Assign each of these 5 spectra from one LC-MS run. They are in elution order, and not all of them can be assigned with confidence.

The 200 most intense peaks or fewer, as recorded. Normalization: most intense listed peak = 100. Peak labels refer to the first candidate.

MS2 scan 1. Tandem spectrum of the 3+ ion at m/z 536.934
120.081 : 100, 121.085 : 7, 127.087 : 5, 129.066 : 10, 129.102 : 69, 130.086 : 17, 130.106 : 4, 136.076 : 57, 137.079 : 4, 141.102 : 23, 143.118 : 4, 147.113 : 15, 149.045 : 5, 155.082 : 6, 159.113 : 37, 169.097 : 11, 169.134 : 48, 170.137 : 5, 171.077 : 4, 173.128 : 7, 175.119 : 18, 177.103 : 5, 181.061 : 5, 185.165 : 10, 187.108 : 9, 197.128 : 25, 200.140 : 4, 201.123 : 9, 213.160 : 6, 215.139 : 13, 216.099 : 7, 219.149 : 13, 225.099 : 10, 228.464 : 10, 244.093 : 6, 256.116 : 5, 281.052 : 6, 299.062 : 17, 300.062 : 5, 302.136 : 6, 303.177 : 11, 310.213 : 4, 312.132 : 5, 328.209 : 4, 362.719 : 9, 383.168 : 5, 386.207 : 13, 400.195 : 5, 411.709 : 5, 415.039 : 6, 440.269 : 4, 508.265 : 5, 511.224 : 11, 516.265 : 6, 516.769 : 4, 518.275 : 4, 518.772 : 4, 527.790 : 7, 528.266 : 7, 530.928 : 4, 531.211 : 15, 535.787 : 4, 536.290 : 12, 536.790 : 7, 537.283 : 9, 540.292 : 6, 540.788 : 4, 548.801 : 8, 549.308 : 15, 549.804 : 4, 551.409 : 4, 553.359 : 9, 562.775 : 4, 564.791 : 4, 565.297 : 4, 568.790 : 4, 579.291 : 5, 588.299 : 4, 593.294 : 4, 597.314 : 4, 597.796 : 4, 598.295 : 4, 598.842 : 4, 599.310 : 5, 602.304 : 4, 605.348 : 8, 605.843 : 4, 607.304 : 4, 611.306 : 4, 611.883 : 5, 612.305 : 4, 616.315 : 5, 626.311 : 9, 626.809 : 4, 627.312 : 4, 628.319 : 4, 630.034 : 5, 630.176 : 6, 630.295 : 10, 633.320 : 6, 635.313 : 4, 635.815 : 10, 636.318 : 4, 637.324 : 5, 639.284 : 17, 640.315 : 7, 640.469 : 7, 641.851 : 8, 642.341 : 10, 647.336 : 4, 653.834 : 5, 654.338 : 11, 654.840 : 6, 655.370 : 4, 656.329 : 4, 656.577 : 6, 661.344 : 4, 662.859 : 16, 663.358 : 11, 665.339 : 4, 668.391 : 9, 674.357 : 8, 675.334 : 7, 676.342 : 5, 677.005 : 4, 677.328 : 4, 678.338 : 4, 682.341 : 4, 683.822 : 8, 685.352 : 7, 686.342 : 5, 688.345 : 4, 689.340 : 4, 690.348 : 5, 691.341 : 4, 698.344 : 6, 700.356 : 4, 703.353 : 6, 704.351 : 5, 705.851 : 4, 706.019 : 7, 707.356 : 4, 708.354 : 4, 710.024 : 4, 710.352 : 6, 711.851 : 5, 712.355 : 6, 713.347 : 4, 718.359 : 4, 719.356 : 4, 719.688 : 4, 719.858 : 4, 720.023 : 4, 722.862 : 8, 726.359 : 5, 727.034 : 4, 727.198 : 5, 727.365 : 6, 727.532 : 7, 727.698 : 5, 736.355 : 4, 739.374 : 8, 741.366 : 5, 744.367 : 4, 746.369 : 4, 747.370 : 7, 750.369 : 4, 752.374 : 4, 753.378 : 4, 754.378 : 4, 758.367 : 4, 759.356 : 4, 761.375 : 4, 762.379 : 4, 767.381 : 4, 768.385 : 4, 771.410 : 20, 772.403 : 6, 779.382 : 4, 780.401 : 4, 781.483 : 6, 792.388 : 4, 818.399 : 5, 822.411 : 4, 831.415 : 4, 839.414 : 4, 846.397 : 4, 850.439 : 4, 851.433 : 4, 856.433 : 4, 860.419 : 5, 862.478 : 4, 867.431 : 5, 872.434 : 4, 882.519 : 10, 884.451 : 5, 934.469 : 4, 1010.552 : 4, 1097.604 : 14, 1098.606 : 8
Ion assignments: 175.119 is y(1); 328.209 is y(5)^2+; 822.411 is y(6); 411.709 is y(6)^2+; 597.796 is y(10)^2+; 654.338 is y(11)^2+; 711.851 is y(12)^2+; 761.375 is y(13)^2+; 187.108 is b(2); 302.136 is b(3); 362.719 is y(6)-H3PO4^2+; 548.801 is y(10)-H3PO4^2+; 605.348 is y(11)-H3PO4^2+; 662.859 is y(12)-H3PO4^2+; 752.374 is y(13)-H2O^2+; 169.097 is b(2)-H2O; 159.113 is a(2); 530.928 is prec-H2O^3+; 598.295 is y(10)^2+ isotope; 654.840 is y(11)^2+ isotope; 663.358 is y(12)-H3PO4^2+ isotope; 712.355 is y(12)^2+ isotope
Matches:
- SVDISLGDS[Phospho]PRRAR - 55%

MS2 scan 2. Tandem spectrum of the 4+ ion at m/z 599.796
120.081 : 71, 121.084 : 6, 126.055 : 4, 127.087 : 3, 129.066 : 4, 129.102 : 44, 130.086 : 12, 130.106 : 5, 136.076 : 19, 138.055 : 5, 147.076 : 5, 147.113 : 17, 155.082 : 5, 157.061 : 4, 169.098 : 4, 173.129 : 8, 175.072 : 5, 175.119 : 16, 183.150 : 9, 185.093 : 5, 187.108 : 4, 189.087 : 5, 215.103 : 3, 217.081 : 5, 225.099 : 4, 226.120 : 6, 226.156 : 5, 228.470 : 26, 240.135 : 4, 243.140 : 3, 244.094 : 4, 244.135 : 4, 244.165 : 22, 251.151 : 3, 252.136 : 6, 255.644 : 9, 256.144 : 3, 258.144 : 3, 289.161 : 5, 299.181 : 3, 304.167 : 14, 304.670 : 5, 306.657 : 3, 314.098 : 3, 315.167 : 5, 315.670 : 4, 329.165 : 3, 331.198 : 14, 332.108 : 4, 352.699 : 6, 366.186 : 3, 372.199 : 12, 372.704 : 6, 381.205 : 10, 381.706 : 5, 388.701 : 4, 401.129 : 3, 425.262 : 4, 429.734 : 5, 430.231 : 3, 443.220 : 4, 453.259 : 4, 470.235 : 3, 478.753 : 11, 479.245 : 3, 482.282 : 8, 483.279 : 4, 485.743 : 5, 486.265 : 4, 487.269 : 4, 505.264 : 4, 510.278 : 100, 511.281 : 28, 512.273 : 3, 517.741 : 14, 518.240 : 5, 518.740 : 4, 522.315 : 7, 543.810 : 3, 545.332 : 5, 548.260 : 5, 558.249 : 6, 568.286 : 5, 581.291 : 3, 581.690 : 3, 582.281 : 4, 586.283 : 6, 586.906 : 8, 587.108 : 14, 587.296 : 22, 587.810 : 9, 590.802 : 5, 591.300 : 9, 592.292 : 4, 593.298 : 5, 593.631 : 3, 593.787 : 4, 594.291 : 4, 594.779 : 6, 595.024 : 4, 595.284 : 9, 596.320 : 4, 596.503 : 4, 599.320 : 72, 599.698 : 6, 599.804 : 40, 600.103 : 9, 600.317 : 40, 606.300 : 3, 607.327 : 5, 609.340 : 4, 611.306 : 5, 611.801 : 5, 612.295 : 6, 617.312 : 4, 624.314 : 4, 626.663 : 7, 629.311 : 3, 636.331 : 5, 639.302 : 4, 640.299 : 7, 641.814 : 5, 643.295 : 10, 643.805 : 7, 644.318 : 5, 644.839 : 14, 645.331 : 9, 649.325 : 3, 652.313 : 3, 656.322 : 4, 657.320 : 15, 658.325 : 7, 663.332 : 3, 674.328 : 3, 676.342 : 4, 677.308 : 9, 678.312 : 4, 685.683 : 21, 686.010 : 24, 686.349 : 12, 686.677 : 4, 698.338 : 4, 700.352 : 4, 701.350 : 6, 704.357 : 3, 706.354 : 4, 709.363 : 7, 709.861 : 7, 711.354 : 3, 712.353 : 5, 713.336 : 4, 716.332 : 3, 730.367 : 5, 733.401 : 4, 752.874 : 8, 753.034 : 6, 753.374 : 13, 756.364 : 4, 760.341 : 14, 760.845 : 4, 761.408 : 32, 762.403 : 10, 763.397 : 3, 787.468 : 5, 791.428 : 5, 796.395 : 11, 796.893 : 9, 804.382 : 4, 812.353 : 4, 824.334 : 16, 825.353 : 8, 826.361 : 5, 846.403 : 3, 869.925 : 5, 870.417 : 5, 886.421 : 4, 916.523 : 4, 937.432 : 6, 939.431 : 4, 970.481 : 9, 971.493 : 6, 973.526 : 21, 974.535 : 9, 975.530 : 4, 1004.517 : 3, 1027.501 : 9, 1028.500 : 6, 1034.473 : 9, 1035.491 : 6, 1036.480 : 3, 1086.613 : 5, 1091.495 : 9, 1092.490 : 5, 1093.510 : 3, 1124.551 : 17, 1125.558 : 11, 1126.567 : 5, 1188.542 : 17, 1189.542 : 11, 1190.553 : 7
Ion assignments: 147.113 is y(1); 244.165 is y(2); 331.198 is y(3); 545.332 is y(5); 787.468 is y(7); 973.526 is y(9); 487.269 is y(9)^2+; 1086.613 is y(10); 543.810 is y(10)^2+; 644.839 is y(12)^2+; 709.363 is y(13)^2+; 752.874 is y(14)^2+; 796.395 is y(15)^2+; 869.925 is y(16)^2+; 215.103 is b(2); 586.283 is b(5); 657.320 is b(6); 329.165 is b(6)^2+; 804.382 is b(7); 129.102 is y(1)-H2O; 130.086 is y(1)-NH3; 226.156 is y(2)-H2O; 478.753 is y(9)-NH3^2+; 636.331 is y(12)-NH3^2+; 700.352 is y(13)-H2O^2+; 639.302 is b(6)-H2O; 640.299 is b(6)-NH3; 187.108 is a(2); 595.284 is prec-NH3^4+; 240.135 is int(SLG-H2O); 258.144 is int(SLG); 314.098 is int(SED-H2O); 332.108 is int(SED); 120.081 is F immonium; 121.084 is F immonium isotope; 130.106 is y(1)-H2O isotope; 658.325 is b(6) isotope; 709.861 is y(13)^2+ isotope; 753.374 is y(14)^2+ isotope; 796.893 is y(15)^2+ isotope; 974.535 is y(9) isotope; 975.530 is y(9) 2nd isotope
Matches:
- VDKNEAFSSEDSLGENKTISPK via the M+1 peak - 99%
PTMs: none

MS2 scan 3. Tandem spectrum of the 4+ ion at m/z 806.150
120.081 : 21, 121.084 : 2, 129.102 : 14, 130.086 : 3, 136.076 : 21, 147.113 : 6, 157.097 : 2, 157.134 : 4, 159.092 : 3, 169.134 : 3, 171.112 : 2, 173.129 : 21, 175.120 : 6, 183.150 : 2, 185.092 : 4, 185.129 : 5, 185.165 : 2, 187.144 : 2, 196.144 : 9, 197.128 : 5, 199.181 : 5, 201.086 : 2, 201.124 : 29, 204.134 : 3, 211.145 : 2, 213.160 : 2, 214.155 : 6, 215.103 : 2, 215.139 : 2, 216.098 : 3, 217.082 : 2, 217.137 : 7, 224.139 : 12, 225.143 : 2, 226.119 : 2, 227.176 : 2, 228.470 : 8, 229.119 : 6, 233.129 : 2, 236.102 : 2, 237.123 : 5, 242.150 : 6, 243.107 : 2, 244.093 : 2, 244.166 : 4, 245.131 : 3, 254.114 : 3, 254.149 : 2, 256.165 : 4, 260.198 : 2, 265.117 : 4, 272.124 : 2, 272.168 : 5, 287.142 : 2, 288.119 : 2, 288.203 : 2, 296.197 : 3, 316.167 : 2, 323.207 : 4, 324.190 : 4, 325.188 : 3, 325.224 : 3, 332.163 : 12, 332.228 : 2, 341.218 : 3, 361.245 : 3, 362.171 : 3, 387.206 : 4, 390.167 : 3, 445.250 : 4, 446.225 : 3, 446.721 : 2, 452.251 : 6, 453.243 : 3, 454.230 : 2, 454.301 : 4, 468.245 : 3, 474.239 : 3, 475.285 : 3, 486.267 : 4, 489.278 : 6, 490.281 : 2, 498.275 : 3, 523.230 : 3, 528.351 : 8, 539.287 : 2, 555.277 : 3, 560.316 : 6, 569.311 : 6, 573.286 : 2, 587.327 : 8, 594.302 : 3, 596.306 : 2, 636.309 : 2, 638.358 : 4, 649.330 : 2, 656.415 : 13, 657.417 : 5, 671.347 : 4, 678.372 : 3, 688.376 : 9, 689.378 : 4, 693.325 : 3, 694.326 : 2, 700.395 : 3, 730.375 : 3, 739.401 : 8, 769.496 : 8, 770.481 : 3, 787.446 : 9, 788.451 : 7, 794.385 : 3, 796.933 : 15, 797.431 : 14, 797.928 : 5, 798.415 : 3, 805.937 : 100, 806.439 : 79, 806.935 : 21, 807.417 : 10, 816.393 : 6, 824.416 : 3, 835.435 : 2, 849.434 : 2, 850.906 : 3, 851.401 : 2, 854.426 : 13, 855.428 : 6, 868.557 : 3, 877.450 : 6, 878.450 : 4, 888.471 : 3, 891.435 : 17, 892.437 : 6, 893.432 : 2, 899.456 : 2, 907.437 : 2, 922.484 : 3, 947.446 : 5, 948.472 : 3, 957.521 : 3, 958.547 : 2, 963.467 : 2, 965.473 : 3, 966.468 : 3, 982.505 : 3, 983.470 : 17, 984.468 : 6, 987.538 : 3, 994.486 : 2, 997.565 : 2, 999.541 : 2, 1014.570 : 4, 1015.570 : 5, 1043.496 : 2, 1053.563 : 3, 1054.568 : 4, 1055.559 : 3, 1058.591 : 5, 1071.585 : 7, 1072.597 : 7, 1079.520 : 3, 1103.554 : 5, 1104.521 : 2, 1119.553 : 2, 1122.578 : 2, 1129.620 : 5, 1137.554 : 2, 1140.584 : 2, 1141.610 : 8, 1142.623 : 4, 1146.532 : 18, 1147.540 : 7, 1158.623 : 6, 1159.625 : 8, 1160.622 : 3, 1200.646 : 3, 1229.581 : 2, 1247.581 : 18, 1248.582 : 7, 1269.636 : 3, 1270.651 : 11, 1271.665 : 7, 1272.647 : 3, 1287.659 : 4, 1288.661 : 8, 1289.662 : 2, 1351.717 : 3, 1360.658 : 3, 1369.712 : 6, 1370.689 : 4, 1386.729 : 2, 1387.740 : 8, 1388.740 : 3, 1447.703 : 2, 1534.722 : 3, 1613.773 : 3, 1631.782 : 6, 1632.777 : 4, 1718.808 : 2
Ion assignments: 147.113 is y(1); 260.198 is y(2); 361.245 is y(3); 475.285 is y(4); 638.358 is y(5); 739.401 is y(6); 854.426 is y(7); 983.470 is y(8); 1146.532 is y(9); 1360.658 is y(11); 1447.703 is y(12); 1534.722 is y(13); 1631.782 is y(14); 816.393 is y(14)^2+; 1718.808 is y(15); 1287.659 is y(23)^2+; 1247.581 is b(12); 1119.553 is b(22)^2+; 129.102 is y(1)-H2O; 130.086 is y(1)-NH3; 1613.773 is y(14)-H2O; 850.906 is y(15)-H2O^2+; 1229.581 is b(12)-H2O; 254.114 is int(SPS-H2O); 256.165 is int(IAA); 272.124 is int(SPS); 316.167 is int(MIA); 332.163 is int(TVM); 387.206 is int(MIAA); 445.250 is int(TVMI); 136.076 is Y immonium; 851.401 is y(15)-H2O^2+ isotope; 855.428 is y(7) isotope; 984.468 is y(8) isotope; 1147.540 is y(9) isotope; 1248.582 is b(12) isotope; 1632.777 is y(14) isotope
Matches:
- DSLGGNCRTVMIAAISPSSLTYEDTYNTLK via the M+1 peak - 85%
PTMs: none

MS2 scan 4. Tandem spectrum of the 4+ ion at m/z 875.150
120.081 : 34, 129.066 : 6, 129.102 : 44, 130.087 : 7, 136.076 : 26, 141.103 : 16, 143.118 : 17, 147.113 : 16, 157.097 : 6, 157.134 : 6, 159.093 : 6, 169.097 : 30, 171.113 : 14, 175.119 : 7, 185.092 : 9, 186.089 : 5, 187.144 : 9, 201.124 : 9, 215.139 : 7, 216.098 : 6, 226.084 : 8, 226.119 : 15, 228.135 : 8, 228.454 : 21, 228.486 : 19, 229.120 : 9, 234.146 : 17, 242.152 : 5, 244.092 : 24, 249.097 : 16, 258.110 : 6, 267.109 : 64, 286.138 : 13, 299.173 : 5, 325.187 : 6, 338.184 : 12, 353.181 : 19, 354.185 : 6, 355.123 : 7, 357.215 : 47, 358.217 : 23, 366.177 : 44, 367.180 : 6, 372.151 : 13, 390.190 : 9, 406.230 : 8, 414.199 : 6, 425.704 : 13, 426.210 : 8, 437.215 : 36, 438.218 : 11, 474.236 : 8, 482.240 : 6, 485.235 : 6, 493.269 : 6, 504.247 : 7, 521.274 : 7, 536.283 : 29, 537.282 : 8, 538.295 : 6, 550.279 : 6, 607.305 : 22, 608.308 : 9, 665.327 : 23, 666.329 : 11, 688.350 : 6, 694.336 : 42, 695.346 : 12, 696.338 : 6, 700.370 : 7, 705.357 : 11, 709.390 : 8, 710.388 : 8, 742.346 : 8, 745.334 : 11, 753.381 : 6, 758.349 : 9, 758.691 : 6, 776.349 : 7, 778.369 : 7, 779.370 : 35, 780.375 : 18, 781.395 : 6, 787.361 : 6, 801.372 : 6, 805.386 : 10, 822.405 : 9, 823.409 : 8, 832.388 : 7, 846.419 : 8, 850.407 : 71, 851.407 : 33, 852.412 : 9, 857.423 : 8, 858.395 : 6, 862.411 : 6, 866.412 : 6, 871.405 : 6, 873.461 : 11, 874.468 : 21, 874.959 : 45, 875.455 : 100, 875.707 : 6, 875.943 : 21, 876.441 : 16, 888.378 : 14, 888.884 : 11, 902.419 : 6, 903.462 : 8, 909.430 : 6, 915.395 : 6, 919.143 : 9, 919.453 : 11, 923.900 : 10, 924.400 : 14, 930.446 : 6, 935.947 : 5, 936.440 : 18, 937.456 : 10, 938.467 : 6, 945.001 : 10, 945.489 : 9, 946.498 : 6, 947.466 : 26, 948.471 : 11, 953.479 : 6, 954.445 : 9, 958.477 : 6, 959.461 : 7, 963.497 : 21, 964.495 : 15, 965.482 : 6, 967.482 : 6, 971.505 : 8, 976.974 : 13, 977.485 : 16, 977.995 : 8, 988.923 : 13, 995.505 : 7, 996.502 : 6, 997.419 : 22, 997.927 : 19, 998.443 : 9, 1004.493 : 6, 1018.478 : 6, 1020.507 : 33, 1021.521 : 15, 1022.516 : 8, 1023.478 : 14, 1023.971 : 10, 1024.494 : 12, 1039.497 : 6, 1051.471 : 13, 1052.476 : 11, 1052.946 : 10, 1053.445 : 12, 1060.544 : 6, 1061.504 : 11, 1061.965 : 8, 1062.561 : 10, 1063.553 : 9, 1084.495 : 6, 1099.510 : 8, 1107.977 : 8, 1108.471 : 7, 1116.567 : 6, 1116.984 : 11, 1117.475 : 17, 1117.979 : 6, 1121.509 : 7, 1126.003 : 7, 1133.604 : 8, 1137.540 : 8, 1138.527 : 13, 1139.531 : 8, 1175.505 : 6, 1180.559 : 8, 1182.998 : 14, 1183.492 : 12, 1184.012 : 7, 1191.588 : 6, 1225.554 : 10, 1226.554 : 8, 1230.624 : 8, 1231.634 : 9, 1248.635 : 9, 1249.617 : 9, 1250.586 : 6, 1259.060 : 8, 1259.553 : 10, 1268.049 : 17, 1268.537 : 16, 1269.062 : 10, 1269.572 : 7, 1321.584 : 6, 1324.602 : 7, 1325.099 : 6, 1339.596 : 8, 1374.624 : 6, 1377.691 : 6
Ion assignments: 147.113 is y(1); 234.146 is y(2); 406.230 is y(4); 493.269 is y(5); 550.279 is y(6); 607.305 is y(7); 694.336 is y(8); 822.405 is y(9); 936.440 is y(10); 1051.471 is y(11); 1225.554 is y(13); 1339.596 is y(14); 888.378 is b(8); 909.430 is b(17)^2+; 1023.478 is b(19)^2+; 1180.559 is b(22)^2+; 129.102 is y(1)-H2O; 130.087 is y(1)-NH3; 805.386 is y(9)-NH3; 1321.584 is y(14)-H2O; 832.388 is y(17)-NH3^2+; 903.462 is b(9)-H3PO4; 120.081 is F immonium; 608.308 is y(7) isotope; 695.346 is y(8) isotope; 823.409 is y(9) isotope; 1023.971 is b(19)^2+ isotope; 1052.476 is y(11) isotope; 1226.554 is y(13) isotope
Matches:
- S[Phospho]HVAVENALGLDQQFAGLDLNSSDNQSGGSTASK - 90%
PTMs: phosphorylation on S1

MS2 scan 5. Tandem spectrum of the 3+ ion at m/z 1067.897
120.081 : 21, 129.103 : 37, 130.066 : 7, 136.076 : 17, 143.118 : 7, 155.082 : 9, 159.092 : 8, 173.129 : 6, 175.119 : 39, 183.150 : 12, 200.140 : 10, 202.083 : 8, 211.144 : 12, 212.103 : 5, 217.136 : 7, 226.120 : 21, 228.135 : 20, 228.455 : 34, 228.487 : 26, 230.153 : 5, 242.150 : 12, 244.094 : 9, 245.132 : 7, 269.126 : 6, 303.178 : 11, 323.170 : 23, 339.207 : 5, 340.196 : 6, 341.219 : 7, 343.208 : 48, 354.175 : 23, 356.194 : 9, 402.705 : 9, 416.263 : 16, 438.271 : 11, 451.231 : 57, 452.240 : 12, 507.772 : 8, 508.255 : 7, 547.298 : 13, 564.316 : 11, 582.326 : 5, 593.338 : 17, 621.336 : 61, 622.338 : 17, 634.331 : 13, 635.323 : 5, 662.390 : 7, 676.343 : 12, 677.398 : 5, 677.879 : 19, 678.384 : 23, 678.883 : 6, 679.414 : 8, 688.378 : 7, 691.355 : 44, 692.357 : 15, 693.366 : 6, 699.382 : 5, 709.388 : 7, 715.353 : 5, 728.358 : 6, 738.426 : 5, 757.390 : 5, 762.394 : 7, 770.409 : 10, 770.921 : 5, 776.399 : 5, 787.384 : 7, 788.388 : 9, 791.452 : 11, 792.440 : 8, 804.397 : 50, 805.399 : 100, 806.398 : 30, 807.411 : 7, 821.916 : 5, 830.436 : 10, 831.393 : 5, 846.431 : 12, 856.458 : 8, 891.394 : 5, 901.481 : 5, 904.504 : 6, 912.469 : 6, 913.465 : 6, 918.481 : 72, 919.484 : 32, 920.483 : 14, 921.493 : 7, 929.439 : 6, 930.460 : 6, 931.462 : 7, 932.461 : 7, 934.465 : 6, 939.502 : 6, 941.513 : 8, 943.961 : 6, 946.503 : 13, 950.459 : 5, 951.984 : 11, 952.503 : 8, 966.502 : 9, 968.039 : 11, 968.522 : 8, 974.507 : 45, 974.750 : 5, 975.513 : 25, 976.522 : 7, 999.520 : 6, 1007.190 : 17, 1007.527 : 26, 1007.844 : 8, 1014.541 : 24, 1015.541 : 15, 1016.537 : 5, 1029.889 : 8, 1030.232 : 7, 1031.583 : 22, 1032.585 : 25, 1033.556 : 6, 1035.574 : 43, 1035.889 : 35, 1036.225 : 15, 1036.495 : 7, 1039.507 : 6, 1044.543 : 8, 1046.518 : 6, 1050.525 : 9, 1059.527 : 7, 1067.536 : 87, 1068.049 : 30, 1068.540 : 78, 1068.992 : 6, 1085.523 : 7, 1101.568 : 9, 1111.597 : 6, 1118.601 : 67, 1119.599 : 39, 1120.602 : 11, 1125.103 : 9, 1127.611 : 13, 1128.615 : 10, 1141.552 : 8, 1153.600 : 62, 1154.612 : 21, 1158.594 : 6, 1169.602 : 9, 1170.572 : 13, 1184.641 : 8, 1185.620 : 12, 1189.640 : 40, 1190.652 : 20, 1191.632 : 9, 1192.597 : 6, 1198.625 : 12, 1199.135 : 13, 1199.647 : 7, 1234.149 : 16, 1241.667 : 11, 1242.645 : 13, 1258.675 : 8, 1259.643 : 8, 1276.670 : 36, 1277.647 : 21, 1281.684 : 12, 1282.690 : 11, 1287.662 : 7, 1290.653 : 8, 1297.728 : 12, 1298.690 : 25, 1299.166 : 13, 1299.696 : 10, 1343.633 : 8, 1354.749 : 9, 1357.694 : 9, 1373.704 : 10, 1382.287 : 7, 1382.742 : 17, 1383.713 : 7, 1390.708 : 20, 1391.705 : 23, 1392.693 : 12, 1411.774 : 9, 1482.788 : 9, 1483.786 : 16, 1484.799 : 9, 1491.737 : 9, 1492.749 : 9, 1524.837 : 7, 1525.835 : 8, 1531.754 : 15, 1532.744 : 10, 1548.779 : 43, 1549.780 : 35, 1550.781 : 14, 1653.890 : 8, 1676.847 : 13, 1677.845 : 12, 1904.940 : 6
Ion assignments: 175.119 is y(1); 303.178 is y(2); 416.263 is y(3); 547.298 is y(4); 634.331 is y(5); 691.355 is y(6); 805.399 is y(7); 918.481 is y(8); 1118.601 is y(10); 1189.640 is y(11); 1276.670 is y(12); 1390.708 is y(13); 1548.779 is y(15); 1676.847 is y(16); 1904.940 is y(18); 1242.645 is y(23)^2+; 621.336 is b(6); 974.507 is b(9); 1184.641 is b(11); 1297.728 is b(12); 1525.835 is b(14); 1653.890 is b(15); 787.384 is y(7)-H2O; 451.231 is y(8)-NH3^2+; 1014.541 is y(9)-NH3; 507.772 is y(9)-NH3^2+; 1101.568 is y(10)-NH3; 1259.643 is y(12)-NH3; 1531.754 is y(15)-NH3; 943.961 is y(18)-H2O^2+; 1169.602 is y(22)-H2O^2+; 1234.149 is y(23)-NH3^2+; 143.118 is a(2); 593.338 is a(6); 183.150 is int(LP-CO); 200.140 is int(LN-CO); 202.083 is int(NS); 211.144 is int(LP); 217.136 is int(ML-CO); 226.120 is int(PQ); 228.135 is int(LN); 242.150 is int(LQ); 245.132 is int(ML); 323.170 is int(PPQ); 341.219 is int(LLN); 354.175 is int(PQQ); 564.316 is int(PQQPL); 676.343 is int(PPQQPQ); 677.398 is int(PQQPLL); 622.338 is b(6) isotope; 692.357 is y(6) isotope; 693.366 is y(6) 2nd isotope; 806.398 is y(7) isotope; 919.484 is y(8) isotope; 920.483 is y(8) 2nd isotope; 921.493 is y(8) 3rd isotope; 975.513 is b(9) isotope; 976.522 is b(9) 2nd isotope; 1015.541 is y(9)-NH3 isotope; 1016.537 is y(9)-NH3 2nd isotope; 1119.599 is y(10) isotope; 1120.602 is y(10) 2nd isotope; 1190.652 is y(11) isotope; 1391.705 is y(13) isotope; 1549.780 is y(15) isotope; 1550.781 is y(15) 2nd isotope; 1677.845 is y(16) isotope
Matches:
- GLPPQQPQQPLLN[Deamidated]LQGTNSASLLNGSMLQR - 75%
- GLPPQQPQQPLLNLQGTNSASLLNGSMLQR via the M+1 peak - 15%
- GLPPQQPQQPLLNLQ[Deamidated]GTNSASLLNGSMLQR - 5%

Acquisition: The sample is from Homo sapiens. Sample details: strain: HEK-293T; material: nuclear extract; extract: mNeonGreen-Trap immunoprecipitation. The protease here was trypsin. Setup: Orbitrap Exploris 480, HCD.